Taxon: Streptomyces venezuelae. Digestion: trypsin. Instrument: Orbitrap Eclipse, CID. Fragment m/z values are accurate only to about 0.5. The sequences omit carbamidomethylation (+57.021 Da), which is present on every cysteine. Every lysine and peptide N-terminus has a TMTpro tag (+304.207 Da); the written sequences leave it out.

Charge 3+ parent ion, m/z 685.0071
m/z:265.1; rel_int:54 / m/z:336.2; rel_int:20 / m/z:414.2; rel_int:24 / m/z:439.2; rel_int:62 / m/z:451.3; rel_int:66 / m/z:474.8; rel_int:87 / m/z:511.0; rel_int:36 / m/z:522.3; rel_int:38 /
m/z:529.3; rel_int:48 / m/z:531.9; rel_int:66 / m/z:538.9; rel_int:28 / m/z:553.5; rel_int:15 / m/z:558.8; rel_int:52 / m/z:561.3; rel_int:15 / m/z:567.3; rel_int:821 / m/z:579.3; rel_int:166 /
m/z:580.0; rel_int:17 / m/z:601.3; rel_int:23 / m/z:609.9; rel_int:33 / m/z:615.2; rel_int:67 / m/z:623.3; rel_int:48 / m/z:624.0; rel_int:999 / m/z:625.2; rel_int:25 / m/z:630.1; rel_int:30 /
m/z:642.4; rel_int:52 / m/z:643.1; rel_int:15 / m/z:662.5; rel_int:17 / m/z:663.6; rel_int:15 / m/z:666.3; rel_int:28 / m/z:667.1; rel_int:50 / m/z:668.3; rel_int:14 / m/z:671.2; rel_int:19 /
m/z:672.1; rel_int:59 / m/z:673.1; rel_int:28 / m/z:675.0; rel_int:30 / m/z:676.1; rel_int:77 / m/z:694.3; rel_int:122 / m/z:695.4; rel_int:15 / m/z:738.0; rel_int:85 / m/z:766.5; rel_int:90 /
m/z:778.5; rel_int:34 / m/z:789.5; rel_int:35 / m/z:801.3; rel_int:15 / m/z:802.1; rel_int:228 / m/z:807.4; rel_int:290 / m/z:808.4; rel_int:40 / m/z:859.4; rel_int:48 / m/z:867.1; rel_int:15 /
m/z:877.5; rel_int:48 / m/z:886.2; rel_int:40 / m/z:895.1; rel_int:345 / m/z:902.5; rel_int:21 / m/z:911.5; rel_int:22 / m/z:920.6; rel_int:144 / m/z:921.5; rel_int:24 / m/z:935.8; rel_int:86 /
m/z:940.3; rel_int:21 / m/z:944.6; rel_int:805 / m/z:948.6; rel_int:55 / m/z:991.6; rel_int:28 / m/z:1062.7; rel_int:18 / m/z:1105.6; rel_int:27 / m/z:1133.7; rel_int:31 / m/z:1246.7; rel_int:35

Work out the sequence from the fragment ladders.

The precursor at m/z 685.0071, charge 3+, has a neutral mass of 2051.999 Da.

y ions: C-terminus first, starting mass water plus a proton (19.018):
y2 265.1: +246.1 = perhaps D + M, or F + V, or M(+15.99) + V (order unknown)
y3 336.2: +71.1 = A
y4 451.3: +115.1 = D
y5 522.3: +71.0 = A
y6 579.3: +57.0 = G
y7 694.3: +115.0 = D
y8 807.4: +113.1 = L/I
y10 991.6: +184.2 = perhaps A + L/I, or P + S (order unknown)
y11 1105.6: +114.0 = N
Spacing between the final y ion and MH+: 947.4 = a stretch of undetermined residues

b series, N-terminal end first, starting from the mass of a proton (1.007):
b? 778.5: +777.5 = a stretch of undetermined residues
b? 877.5: +99.0 = V
b? 948.6: +71.1 = A
b? 1062.7: +114.1 = N
b? 1133.7: +71.0 = A
b? 1246.7: +113.0 = L/I

What the steps support is {777.5}VANALLDGADA{246.1}; they leave the rest open. Any L could be I.

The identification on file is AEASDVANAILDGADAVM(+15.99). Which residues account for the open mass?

777.5 = (+304.21)-AEASD (calculated 777.383)
246.1 = VM(+15.99) (calculated 246.104)
The peptide's calculated mass is 2052.001 Da.

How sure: confident, 99%
Explained peaks:
ion	m/z
b10(2+)	624.0
b9(2+)	567.3
b17(2+)	944.6
b16(2+)	895.1
y8	807.4
b14(2+)	802.1
y6	579.3
y9 or a7	920.6
y7	694.3
b13(2+)	766.5
b7(2+)	474.8
b17-H2O(2+)	935.8
b12(2+)	738.0
y4	451.3
b7	948.6
y2	265.1
b6	877.5
y8 iso1	808.4
y5	522.3
b10	1246.7
b5	778.5
b9	1133.7
y10	991.6
y11	1105.6
y9-H2O	902.5
y3	336.2
b8	1062.7
y7 iso1	695.4